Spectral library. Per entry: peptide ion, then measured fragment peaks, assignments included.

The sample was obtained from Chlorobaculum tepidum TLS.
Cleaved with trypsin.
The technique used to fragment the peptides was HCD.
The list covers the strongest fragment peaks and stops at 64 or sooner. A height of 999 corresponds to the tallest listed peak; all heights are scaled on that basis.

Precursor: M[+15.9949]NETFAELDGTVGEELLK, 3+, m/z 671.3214
187.071 127 GE internal
197.128 116
199.108 77
200.139 64
201.087 140 AE internal
201.123 102 TV internal
213.087 62
215.139 167 EL-28 internal
217.064 64
227.103 75
229.118 130 LD internal
243.133 115 EL internal
249.159 60
256.092 118 DGT-18 internal
260.196 185 y2
262.085 182 b2
274.103 71 DGT internal
311.137 59
316.114 185 GEE internal
327.129 78 b3-64
340.151 57
360.154 59
373.280 101 y3
374.171 82
391.129 160 b3
402.699 73
429.197 195 AELD internal
445.208 131
450.237 61
474.166 100 b4-18
492.176 126 b4
502.323 114 y4
530.296 95
540.303 58
542.282 75
558.292 101
598.356 73
611.252 58 a5
621.235 117 b5-18
631.365 70 y5
639.244 132 b5
643.380 70
646.274 60
688.387 999 y6
692.270 90 b6-18
693.256 116 b6-17
710.281 188 b6
740.391 64
775.320 56 b7-64
787.455 401 y7
798.442 56
799.435 55
804.391 130
821.314 200 b7-18
822.298 104 b7-17
839.324 282 b7
857.427 56
888.502 107 y8
927.513 107 y9-18
945.524 280 y9
1042.540 200 y10-18
1060.552 352 y10
1155.627 67 y11-18
1173.638 67 y11
Est. probability: 99%

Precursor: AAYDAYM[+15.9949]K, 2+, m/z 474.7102
197.103 114
207.113 512
230.150 355 y2-64
232.140 280
233.132 367
237.787 106
251.102 116
267.493 118
279.097 329
291.375 119
294.148 655 y2
303.365 123
331.209 194
350.135 499 AYD internal
372.507 110
377.934 107
393.214 300 y3-64
414.246 403
432.201 183
443.782 120
446.041 123
457.213 278 y3
464.250 451 y4-64
469.255 132
478.244 211
528.248 738 y4
579.277 910 y5-64
591.259 112
614.304 159
630.301 244
632.316 138
634.684 115
643.276 999 y5
742.339 724 y6-64
774.548 117
793.616 122
806.337 541 y6
813.372 198 y7-64
Est. probability: 99%